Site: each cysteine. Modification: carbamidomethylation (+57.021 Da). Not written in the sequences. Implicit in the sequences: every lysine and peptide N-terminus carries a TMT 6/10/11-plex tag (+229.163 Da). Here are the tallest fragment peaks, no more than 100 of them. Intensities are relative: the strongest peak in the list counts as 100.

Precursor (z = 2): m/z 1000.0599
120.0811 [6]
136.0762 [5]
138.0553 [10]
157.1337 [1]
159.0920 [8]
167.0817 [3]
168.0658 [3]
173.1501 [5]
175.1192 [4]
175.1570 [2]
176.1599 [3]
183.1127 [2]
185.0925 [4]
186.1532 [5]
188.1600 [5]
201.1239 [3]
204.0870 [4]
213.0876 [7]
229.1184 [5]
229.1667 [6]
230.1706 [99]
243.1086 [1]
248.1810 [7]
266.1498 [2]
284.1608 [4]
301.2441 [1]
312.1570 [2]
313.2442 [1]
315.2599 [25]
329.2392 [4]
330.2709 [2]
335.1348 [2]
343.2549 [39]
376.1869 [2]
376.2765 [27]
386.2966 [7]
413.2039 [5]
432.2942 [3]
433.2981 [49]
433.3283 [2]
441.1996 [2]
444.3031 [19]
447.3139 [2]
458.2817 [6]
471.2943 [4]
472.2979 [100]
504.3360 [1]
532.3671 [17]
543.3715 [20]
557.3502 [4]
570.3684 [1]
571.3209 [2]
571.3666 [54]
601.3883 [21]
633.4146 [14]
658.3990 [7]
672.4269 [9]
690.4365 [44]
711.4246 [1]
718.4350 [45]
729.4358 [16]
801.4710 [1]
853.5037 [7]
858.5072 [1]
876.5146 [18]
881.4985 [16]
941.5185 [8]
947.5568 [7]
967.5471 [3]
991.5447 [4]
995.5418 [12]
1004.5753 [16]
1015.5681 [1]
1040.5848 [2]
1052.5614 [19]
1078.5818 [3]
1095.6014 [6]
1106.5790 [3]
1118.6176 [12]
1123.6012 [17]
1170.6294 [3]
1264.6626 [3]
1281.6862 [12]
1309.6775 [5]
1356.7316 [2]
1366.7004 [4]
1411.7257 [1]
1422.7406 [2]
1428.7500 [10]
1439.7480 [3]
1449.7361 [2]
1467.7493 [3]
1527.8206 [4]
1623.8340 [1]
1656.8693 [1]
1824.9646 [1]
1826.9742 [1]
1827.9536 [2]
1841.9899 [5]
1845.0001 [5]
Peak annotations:
imm(F): 120.0811
imm(Y): 136.0762
imm(W): 159.0920
internal TV-H2O: 183.1127
internal TV: 201.1239
internal EV: 229.1184
intact tag: 230.1706
internal NGA: 243.1086
a(1): 315.2599
internal YNG: 335.1348
b(1): 343.2549
internal EVF: 376.1869
y(1): 376.2765
y(2): 433.2981
a(2): 444.3031
b(2): 472.2979
y(3): 532.3671
a(3): 543.3715
b(3): 571.3666
y(4): 633.4146
y(5)-H2O: 672.4269
y(5): 690.4365
b(4): 718.4350
a(5): 853.5037
y(6)-H2O: 858.5072
y(6): 876.5146
b(5): 881.4985
y(7): 947.5568
a(6): 967.5471
precursor-NH3++: 991.5447
b(6): 995.5418
y(8): 1004.5753
b(7): 1052.5614
a(8): 1095.6014
b(8)-NH3: 1106.5790
y(9): 1118.6176
b(8): 1123.6012
y(10)-NH3: 1264.6626
y(10): 1281.6862
b(9): 1309.6775
b(10): 1366.7004
y(11)-NH3: 1411.7257
y(11): 1428.7500
a(11): 1439.7480
b(11)-H2O: 1449.7361
b(11): 1467.7493
y(12): 1527.8206
b(13): 1623.8340
y(13): 1656.8693
Peptide call: LEVFYNGAWGTVGK
Probability: 99%
Modifications: only the fixed ones
Formula: C89[13C]8H145N19[15N]2O24
Theoretical neutral mass: 1998.0980 Da
Precursor error: +3.6 ppm
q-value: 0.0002
From protein: Scavenger receptor cysteine-rich type 1 protein M130 (CD163, Q86VB7)
Protein positions: 839-852
Taxon: Homo sapiens
Order not shown by the fragments: none

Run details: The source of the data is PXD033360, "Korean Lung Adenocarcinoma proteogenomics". The sample is from Homo sapiens. The sample: material: lung tissue; clinical group: never-smoker lung adenocarcinoma without EGFR or ALK alteration; extract: tryptic peptides, high-pH reversed-phase fraction, global proteome; fraction: 1. The digestion used trypsin. Instrument: Q Exactive; fragmentation: HCD.